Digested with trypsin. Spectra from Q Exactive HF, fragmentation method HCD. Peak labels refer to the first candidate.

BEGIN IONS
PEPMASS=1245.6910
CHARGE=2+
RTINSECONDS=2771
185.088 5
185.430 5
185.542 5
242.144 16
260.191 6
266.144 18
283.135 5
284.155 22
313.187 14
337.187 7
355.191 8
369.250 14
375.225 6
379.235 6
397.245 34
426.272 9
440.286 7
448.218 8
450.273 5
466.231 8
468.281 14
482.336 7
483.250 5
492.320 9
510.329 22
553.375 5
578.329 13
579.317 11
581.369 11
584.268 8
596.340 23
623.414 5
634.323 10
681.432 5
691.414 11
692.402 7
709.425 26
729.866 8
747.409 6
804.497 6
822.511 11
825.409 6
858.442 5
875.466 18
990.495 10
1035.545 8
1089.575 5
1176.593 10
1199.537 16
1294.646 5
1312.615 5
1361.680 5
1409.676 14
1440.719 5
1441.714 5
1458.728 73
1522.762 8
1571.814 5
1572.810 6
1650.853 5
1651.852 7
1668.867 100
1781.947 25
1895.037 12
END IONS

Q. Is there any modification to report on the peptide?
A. Yes - carbamidomethylation on C19.

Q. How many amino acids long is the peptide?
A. The peptide has 23 residues.

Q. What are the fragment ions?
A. 313.187 b3, 375.225 y3, 397.245 internal-PSVI, 510.329 internal-PSVIL, 578.329 b6-H2O, 579.317 b6-NH3, 584.268 internal-PGQSVD, 596.340 b6, 634.323 y5, 681.432 a7, 691.414 b7-H2O, 692.402 b7-NH3, 709.425 b7, 729.866 y13 2+, 747.409 y6, 804.497 b8-H2O, 822.511 b8, 858.442 y7-NH3, 875.466 y7, 990.495 y8, 1176.593 y10, 1361.680 y12, 1440.719 y13-H2O, 1441.714 y13-NH3, 1458.728 y13, 1571.814 y14, 1572.810 y14 iso1, 1650.853 y15-H2O, 1651.852 y15-NH3, 1668.867 y15, 1781.947 y16, 1895.037 y17

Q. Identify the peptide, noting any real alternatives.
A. IQAPSVILPLPGQSVDQLC(+57.02)VDLK
Confidence: 0.99

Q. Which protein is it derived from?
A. Inter-alpha-trypsin inhibitor heavy chain H4 (ITIH4, P79263), residues 720 to 742; the same sequence is also encoded elsewhere (other genes: 14).

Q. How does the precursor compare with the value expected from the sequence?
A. The m/z should be 1245.6854 in theory, so the error is +4.5 ppm.